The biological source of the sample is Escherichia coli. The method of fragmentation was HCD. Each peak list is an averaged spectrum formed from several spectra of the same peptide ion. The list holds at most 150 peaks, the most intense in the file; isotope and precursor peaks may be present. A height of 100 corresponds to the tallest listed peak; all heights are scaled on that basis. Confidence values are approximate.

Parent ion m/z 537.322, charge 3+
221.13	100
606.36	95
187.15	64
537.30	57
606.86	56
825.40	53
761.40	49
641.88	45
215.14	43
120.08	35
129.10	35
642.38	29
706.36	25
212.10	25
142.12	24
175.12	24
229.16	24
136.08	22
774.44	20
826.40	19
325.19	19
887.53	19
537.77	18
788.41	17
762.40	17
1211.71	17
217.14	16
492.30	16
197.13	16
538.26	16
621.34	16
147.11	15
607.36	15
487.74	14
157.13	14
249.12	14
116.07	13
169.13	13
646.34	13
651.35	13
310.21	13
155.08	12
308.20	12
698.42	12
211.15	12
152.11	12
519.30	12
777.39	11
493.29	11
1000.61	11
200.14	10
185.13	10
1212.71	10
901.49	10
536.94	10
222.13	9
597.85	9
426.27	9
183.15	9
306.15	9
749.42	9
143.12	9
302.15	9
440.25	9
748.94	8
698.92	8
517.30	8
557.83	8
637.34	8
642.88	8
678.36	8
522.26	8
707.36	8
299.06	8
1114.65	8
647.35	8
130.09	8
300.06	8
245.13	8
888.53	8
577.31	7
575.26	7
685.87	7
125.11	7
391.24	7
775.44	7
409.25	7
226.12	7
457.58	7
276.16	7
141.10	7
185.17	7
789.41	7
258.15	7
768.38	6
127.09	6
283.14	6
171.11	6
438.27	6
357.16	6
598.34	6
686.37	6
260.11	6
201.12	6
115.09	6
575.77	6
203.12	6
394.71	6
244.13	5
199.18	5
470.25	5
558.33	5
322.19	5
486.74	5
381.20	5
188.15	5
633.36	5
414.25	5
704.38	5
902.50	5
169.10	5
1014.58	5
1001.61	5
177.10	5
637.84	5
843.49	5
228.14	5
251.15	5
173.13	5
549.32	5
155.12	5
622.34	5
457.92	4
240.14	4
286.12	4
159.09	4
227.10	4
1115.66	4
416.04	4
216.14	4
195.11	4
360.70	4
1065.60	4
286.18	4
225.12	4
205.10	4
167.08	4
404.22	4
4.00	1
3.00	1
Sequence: LTIAPNLLKELQEK
Estimated probability: 99%
Could also be: -
Chemical formula: C73H128N18O22
Explained intensity: 38%
Backbone bonds with an ion: 13 of 13
Residues whose order the peaks leave open: none
Annotation: y(1)+ 147.11 | y(2)+ 276.16 | y(3)+ 404.22 | y(4)+ 517.30 | y(5)+ 646.34 | y(6)+ 774.44 | y(7)+ 887.53 | y(8)+ 1000.61 | y(9)+ 1114.65 | y(9)++ 557.83 | y(10)+ 1211.71 | y(10)++ 606.36 | y(11)++ 641.88 | y(12)++ 698.42 | y(13)++ 748.94 | b(2)+ 215.14 | y(1)-H2O+ 129.10 | y(1)-NH3+ 130.09 | y(2)-H2O+ 258.15 | y(8)-NH3++ 492.30 | y(9)-NH3++ 549.32 | y(10)-NH3++ 597.85 | y(11)-NH3++ 633.36 | b(2)-H2O+ 197.13 | b(3)-H2O+ 310.21 | a(2)+ 187.15 | int. APN 283.14 | int. TIA 286.18 | int. PNL 325.19 | int. PNLL 438.27 | a(2)+ iso1 188.15 | b(2)+ iso1 216.14 | y(9)++ iso1 558.33 | y(10)-NH3++ iso1 598.34 | y(10)++ iso1 606.86 | y(10)++ iso2 607.36 | y(11)++ iso1 642.38 | y(11)++ iso2 642.88 | y(5)+ iso1 647.35 | y(12)++ iso1 698.92 | y(6)+ iso1 775.44 | y(7)+ iso1 888.53 | y(8)+ iso1 1001.61 | y(9)+ iso1 1115.66 | y(10)+ iso1 1212.71